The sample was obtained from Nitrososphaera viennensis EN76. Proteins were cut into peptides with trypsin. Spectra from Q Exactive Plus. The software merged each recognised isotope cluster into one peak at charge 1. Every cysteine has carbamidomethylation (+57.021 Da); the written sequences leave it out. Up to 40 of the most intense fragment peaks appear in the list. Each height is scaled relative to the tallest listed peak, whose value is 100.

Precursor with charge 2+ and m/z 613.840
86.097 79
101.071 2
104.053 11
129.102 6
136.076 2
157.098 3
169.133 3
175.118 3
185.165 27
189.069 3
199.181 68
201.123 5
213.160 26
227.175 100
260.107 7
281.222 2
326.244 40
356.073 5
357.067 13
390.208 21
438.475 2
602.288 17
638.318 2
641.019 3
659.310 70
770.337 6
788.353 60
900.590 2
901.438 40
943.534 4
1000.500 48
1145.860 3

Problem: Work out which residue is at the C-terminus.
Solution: R (arginine).

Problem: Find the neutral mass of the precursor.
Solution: Multiplying (m/z − 1.00728) by 2 gives a neutral mass of 1225.665 Da.

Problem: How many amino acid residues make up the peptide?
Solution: 12 amino acid residues.

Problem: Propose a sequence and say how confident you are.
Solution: LIVIEGPDASGR
Chance of being right: 99%

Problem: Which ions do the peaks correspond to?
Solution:
86.10: Imm-L/I
175.12: y1
185.17: internal-IV-CO
199.18: a2
213.16: internal-IV
227.18: b2
326.24: b3
390.21: y4
602.29: y6
659.31: y7
770.34: y8-H2O
788.35: y8
901.44: y9
1000.50: y10

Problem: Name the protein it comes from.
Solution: Probable thymidylate kinase (tmk, A0A060HS74), residues 38 to 49.

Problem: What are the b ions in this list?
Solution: b2 and b3.

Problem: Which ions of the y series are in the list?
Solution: y1, y4, y6, y7, y8, y9 and y10.